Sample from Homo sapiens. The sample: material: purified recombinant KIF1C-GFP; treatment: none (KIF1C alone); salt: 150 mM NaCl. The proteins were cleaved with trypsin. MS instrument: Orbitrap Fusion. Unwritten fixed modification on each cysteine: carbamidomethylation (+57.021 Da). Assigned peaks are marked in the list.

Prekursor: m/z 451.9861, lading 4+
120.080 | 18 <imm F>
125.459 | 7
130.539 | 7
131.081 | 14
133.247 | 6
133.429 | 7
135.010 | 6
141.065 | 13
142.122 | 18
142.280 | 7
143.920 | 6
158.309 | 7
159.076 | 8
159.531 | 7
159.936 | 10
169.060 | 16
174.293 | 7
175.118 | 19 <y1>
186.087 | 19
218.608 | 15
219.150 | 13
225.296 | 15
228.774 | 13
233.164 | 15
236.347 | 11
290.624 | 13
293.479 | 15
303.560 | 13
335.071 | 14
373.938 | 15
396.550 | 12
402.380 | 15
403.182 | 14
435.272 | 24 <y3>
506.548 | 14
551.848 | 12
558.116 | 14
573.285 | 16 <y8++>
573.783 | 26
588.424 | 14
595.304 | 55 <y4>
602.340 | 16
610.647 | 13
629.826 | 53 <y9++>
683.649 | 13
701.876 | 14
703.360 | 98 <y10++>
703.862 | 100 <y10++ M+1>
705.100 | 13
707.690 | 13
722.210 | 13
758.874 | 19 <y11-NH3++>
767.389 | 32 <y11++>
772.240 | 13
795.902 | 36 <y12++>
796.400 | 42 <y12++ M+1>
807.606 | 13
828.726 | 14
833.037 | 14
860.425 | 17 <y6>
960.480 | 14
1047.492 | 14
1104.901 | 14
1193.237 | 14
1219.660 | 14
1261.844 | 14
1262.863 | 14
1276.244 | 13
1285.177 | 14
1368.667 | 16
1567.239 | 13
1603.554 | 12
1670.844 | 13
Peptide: LTGQFIREQHCLFR (confidence 99%)
Molecular formula: C80H125N25O21S | Mass error: -2.7 ppm | Explained intensity: 41% | Backbone bonds with an ion: 9 of 13 | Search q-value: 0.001 | Protein: Kinesin-like protein KIF1C (KIF1C, O43896) | Position in protein: 534-547 | Taxon: Homo sapiens | Neutral mass: 1803.915 Da